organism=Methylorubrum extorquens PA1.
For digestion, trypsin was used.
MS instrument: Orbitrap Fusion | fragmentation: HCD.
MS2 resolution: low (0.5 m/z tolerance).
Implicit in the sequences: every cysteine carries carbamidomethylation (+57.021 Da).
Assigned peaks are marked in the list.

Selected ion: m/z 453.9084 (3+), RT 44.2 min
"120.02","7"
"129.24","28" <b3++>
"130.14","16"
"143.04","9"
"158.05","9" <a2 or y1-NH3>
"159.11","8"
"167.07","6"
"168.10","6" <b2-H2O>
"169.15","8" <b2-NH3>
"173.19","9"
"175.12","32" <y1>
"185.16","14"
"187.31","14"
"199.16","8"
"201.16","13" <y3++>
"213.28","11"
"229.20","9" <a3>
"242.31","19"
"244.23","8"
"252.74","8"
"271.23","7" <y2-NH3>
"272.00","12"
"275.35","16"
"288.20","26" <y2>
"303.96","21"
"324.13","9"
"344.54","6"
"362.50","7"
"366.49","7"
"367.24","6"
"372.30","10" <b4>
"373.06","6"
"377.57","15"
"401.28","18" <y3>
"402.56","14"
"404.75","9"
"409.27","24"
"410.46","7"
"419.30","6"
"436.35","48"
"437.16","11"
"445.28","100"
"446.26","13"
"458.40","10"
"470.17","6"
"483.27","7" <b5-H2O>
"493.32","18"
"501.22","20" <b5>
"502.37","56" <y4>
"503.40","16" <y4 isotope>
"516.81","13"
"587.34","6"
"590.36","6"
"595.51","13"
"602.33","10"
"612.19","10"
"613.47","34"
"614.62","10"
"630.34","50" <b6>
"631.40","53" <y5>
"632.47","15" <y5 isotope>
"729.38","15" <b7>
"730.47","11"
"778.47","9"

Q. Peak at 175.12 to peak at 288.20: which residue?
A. The difference is 113.08, which corresponds to leucine or isoleucine (L/I), residue mass 113.08.

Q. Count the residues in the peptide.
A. 12 residues.

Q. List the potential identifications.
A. KGADEEVETILR, 99%

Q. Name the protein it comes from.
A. GTPase Era (era, A0AAX3WLM6), residues 124 to 135.

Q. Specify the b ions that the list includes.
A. b3, b4, b5, b6 and b7.

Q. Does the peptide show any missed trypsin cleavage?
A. The sequence shows 1: after K1.